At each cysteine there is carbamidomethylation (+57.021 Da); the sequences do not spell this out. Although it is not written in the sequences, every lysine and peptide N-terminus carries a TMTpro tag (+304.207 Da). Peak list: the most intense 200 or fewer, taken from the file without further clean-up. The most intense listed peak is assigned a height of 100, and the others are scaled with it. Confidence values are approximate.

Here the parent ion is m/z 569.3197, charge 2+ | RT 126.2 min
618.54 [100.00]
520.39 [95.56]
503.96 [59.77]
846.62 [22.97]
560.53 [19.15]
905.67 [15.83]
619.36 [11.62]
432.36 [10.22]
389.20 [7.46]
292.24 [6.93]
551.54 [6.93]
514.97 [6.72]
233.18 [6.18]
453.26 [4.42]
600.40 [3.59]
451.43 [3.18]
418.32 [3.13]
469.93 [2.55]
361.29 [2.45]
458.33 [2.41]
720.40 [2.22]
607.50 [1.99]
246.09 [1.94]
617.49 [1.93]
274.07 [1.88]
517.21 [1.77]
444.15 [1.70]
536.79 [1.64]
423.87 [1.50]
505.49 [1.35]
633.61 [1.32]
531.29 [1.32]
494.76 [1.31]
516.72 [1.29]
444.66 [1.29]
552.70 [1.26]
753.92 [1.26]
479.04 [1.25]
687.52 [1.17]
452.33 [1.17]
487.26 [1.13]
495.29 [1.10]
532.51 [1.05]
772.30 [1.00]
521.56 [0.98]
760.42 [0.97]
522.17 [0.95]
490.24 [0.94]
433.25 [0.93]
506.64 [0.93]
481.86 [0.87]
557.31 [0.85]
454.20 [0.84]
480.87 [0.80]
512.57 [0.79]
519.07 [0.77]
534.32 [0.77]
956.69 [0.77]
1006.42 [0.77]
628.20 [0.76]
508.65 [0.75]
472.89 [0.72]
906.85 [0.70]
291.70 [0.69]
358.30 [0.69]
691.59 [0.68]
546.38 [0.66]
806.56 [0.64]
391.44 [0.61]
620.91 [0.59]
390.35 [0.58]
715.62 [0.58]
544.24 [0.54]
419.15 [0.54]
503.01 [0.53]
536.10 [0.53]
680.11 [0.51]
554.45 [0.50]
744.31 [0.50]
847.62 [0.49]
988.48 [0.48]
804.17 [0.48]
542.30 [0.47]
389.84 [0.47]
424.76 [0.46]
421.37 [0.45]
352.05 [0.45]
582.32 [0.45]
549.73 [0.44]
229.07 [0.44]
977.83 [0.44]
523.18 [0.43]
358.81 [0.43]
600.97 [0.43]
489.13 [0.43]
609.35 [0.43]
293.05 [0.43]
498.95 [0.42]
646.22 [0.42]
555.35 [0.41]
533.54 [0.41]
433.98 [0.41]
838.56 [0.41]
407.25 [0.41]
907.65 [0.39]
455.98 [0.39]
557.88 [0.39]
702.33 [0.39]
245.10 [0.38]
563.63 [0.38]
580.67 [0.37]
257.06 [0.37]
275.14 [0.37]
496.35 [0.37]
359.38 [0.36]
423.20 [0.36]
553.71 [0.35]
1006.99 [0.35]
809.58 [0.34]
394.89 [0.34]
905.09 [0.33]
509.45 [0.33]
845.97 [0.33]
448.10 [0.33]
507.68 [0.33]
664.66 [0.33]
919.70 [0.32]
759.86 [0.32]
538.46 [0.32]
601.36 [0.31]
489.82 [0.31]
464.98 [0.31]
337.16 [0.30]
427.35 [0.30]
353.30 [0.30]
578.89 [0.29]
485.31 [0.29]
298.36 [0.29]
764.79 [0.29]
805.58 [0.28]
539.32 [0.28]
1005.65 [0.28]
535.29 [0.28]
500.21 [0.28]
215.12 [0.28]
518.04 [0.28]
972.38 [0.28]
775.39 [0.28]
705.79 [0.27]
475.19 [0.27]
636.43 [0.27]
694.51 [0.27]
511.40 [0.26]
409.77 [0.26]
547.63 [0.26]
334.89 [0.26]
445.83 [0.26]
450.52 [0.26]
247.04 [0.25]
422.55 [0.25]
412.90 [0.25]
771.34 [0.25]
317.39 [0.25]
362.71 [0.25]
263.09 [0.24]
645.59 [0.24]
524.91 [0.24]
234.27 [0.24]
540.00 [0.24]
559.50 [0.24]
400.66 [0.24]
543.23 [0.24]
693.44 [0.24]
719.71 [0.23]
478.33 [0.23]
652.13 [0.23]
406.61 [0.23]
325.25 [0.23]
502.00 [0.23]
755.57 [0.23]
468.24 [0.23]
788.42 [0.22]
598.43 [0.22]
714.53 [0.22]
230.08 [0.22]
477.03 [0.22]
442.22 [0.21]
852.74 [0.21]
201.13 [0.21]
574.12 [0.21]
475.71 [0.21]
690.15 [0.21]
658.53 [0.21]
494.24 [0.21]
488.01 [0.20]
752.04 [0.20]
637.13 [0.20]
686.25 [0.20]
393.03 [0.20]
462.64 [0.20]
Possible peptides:
  ISIPMCL (prob. 0.95)
Modified residues: only the fixed ones
Theoretical neutral mass: 1136.6258 Da
Mass error: -0.9 ppm
Share of listed intensity explained: 55%
Bonds covered: 3 of 6
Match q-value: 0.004
Protein's organism: Mus musculus
Cleavage: one end was not made by the enzyme
Fragment ions: 292.24 (y2 +CL) | 520.39 (y4 +PM) | 720.40 (y6 +SI) | 418.32 (b1 +I) | 618.54 (b3 +SI) | 846.62 (b5 +PM) | 600.40 (b3-H2O) | 560.53 (prec-H2O(2+)) | 419.15 (b1 iso1) | 521.56 (y4 iso1) | 619.36 (b3 iso1) | 847.62 (b5 iso1)

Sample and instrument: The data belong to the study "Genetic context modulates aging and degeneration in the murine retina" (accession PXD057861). This sample is of Mus musculus origin. For digestion, trypsin was used. Fragmentation by CID; spectra measured on Orbitrap Eclipse. Fragment tolerance: 0.5 m/z.